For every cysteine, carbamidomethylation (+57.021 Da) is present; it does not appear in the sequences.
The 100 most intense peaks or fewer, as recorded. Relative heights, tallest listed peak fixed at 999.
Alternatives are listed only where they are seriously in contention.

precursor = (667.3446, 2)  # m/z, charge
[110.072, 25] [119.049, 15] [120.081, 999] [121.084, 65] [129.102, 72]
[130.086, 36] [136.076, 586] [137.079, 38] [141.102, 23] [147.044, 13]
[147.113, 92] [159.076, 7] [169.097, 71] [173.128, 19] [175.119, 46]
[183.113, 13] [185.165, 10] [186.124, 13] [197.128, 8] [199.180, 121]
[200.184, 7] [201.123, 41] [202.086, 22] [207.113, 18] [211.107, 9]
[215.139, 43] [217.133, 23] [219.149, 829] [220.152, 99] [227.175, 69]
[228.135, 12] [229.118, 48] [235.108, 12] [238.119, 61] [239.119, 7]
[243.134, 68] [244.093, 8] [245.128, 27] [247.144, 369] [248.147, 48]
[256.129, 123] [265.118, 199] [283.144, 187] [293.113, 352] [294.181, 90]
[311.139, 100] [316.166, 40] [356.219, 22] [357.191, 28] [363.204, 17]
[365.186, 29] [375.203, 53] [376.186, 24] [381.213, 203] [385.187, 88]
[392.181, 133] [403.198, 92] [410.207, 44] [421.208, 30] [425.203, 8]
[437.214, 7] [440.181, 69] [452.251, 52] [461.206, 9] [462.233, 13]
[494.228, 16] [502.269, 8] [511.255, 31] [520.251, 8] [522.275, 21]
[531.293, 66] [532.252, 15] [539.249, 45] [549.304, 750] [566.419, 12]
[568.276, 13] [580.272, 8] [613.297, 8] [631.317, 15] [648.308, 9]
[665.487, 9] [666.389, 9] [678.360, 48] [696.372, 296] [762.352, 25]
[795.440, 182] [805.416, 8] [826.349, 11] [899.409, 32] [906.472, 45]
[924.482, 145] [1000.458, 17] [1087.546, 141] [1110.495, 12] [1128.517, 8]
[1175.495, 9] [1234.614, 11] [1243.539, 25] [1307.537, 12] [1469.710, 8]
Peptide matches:
- VFYEVFPASFK, confident
Elemental formula: C68H92N12O16
Calculated mass: 1332.6754 Da
Intensity explained: 86%
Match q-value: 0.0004
Neutral mass: 1332.675 Da
Order taken from the database: none
Fragment ions:
120.081 → immonium F
219.149 → a2
549.304 → y5
136.076 → immonium Y
247.144 → b2
293.113 → internal YE
696.372 → y6
381.213 → y3
265.118 → internal YE-CO
283.144 → internal FY-CO
795.440 → y7
924.482 → y8
1087.546 → y9
392.181 → internal YEV
256.129 → internal PAS
311.139 → internal FY
220.152 → a2 13C
403.198 → internal FPAS
147.113 → y1
294.181 → y2
129.102 → y1-H2O
169.097 → internal PA
440.181 → internal FYE
531.293 → y5-H2O
121.084 → immonium F 13C
238.119 → internal PAS-H2O
452.251 → y4
678.360 → y6-H2O
229.118 → internal EV
248.147 → b2 13C
906.472 → y8-H2O
539.249 → b4
410.207 → b3
201.123 → internal EV-CO
316.166 → internal FPA
137.079 → immonium Y 13C
130.086 → y1-NH3
511.255 → a4
245.128 → internal FP
376.186 → internal EVF
217.133 → internal FP-CO
141.102 → internal PA-CO
207.113 → internal SF-CO
363.204 → y3-H2O
235.108 → internal SF
1234.614 → y10
211.107 → internal EV-H2O
159.076 → internal AS

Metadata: The study covers Spodoptera frugiperda and Trichoplusia ni. Sample details: strain: Sf21; material: cells; extract: tryptic peptides, high pH reversed-phase prefractionated; method: MaxQuant Andromeda peak list, HCD FTMS. Proteins were subjected to digestion with trypsin. The software merged each recognised isotope cluster into one peak at charge 1.